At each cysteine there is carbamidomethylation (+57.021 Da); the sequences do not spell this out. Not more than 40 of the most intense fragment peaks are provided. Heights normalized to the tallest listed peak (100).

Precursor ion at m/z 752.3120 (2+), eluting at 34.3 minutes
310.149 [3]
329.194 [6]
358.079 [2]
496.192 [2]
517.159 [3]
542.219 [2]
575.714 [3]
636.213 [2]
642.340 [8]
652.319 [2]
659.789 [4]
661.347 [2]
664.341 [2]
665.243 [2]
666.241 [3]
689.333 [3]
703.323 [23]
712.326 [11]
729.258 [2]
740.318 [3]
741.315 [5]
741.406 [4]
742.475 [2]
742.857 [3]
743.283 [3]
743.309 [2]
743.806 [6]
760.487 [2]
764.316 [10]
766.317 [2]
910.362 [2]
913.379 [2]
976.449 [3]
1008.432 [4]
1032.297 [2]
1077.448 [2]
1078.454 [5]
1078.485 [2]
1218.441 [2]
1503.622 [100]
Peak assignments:
y3 +PGR	329.19
y4 +S(ph)	496.19
y6 +PF	740.32
y8 +HV	976.45
b3 +GY(ph)G	358.08
b6 +AVH	665.24
b7 +V	764.32
b9 +PF	1008.43
y6-98	642.34
y7-98	741.41
b10-98	1077.45
precursor-98(2+)	703.32
precursor-18(2+)	743.31
precursor-17(2+)	743.81
precursor	1503.62
Rank 1: GY(ph)GAVHVPFS(ph)PGR
Assignment confidence: confident
Modifications: phosphorylation on Y2 and phosphorylation on S10 | Chemical formula: C62H92N18O22P2 | Monoisotopic mass: 1502.6109 Da | Precursor error: -1.0 ppm | Share of listed intensity explained: 71%

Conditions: Source species: Homo sapiens. Sample conditions: strain: HEK293T; material: cell lysate; extract: TiO2 phosphopeptide enrichment. The digestion used trypsin.